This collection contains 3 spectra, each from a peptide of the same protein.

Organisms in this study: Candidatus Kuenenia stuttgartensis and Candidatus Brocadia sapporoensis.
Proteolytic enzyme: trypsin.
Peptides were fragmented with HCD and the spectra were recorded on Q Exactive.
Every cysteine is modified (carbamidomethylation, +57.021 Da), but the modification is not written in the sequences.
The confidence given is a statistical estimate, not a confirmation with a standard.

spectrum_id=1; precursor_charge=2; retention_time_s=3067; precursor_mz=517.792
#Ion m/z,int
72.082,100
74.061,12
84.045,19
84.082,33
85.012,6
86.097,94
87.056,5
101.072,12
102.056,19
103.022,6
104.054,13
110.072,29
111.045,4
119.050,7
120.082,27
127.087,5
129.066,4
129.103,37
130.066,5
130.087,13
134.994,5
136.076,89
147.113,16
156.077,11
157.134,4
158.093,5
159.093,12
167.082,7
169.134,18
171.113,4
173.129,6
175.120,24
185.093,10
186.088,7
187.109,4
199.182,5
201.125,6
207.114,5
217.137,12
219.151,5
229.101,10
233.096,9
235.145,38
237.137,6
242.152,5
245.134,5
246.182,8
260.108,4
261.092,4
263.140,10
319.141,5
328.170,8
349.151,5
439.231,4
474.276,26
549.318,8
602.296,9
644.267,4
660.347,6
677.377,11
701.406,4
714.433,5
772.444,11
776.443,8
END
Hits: {"VYANLPMVK": "99%"}
Fragment annotation: 147.11 y1, 246.18 y2, 474.28 y4, 701.41 y6, 772.44 y7, 263.14 b2, 129.10 y1-H2O, 130.09 y1-NH3, 235.15 a2, 158.09 internal AN-CO, 186.09 internal AN, 229.10 internal PM, 328.17 internal PMV, 349.15 internal YAN, 72.08 imm V, 84.08 imm K-NH3, 86.10 imm L/I, 87.06 imm N, 104.05 imm M, 136.08 imm Y

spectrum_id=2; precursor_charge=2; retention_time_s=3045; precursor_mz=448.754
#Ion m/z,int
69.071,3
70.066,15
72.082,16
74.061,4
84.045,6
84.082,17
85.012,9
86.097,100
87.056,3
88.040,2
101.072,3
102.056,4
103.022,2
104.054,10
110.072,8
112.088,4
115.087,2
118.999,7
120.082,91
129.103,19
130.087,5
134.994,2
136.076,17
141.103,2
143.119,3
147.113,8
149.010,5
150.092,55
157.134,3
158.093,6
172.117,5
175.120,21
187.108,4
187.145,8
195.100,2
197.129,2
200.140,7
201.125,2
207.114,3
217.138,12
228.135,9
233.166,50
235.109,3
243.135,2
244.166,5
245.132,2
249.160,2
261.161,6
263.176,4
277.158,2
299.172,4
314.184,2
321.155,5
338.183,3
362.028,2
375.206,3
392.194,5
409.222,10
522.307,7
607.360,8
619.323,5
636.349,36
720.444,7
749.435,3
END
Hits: {"FINIAYR": "99%"}
Fragment annotation: 175.12 y1, 338.18 y2, 409.22 y3, 522.31 y4, 636.35 y5, 749.44 y6, 261.16 b2, 375.21 b3, 158.09 y1-NH3, 321.16 y2-NH3, 392.19 y3-NH3, 619.32 y5-NH3, 233.17 a2, 200.14 internal IN-CO, 207.11 internal AY-CO, 228.14 internal IN, 235.11 internal AY, 299.17 internal NIA, 86.10 imm L/I, 87.06 imm N, 112.09 imm R-NH3, 120.08 imm F, 136.08 imm Y

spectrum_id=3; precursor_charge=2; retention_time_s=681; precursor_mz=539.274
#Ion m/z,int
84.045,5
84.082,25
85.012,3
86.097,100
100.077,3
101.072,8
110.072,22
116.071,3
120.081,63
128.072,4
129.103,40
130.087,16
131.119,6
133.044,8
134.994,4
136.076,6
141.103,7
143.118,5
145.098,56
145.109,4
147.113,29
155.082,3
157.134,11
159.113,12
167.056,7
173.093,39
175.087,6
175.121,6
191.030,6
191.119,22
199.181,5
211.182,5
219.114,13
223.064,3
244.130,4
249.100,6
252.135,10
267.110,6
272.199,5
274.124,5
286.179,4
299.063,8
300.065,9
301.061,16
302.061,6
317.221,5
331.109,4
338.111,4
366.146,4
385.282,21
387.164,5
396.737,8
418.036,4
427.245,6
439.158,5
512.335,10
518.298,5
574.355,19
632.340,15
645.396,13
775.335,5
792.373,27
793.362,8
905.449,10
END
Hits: {"TAICNSNAVK": "99%"}
Fragment annotation: 147.11 y1, 317.22 y3, 518.30 y5, 632.34 y6, 792.37 y7, 905.45 y8, 173.09 b2, 286.18 b3, 129.10 y1-H2O, 130.09 y1-NH3, 775.34 y7-NH3, 155.08 b2-H2O, 145.10 a2, 387.16 internal NSNA, 84.08 imm K-NH3, 86.10 imm L/I, 133.04 imm C(cam)

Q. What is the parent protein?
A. Putative gluconeogenesis factor (KsCSTR_28560, A0A2C9CKJ5, Kuenenia stuttgartiensis).

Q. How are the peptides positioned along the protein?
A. FINIAYR (76-82), TAICNSNAVK (437-446), VYANLPMVK (555-563).

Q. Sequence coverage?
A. Coverage: 26 of 565 residues, 5%.